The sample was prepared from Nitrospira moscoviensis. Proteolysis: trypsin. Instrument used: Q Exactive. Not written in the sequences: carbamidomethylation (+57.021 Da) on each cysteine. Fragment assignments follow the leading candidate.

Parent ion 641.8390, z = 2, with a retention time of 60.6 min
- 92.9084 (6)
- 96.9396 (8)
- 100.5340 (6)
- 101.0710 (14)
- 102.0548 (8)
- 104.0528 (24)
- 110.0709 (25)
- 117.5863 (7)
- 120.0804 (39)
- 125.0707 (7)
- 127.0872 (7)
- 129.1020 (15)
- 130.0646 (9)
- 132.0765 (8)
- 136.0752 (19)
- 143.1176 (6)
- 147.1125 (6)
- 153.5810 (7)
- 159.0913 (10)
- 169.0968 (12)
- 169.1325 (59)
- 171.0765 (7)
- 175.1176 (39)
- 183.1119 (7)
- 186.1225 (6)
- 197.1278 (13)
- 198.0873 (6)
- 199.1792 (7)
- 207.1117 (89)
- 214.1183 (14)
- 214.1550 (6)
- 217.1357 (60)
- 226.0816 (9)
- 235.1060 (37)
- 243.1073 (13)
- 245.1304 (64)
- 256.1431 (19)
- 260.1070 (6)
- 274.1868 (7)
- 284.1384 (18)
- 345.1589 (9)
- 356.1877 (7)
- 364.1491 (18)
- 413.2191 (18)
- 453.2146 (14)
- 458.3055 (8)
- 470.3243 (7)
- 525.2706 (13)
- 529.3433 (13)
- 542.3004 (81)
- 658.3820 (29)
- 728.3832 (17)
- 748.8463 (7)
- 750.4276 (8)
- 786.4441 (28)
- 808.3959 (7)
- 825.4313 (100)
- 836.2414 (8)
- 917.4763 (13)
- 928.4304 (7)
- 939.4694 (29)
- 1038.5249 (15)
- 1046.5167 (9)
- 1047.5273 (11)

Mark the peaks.
y1 +R at 175.1176 | y2 +V at 274.1868 | y5 +PGN at 542.3004 | y6 +W at 728.3832 | y7 +P at 825.4313 | y7(2+) at 413.2191 | y8 +N at 939.4694 | b2 +LM at 245.1304 | y5-NH3 at 525.2706 | a2 at 217.1357 | int MVN at 345.1589 | Imm-M at 104.0528 | Imm-W at 159.0913

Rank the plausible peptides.
LMVNPWPGNVR (secure)
Probable co-eluting peptide: SFEMQEALAVR, charge 2, m/z 640.82; its peaks: b2 at 235.1060 | b3 at 364.1491 | y4 at 458.3055 | y5 at 529.3433 | y6 at 658.3820 | y7 at 786.4441 | y8 at 917.4763 | y9 at 1046.5167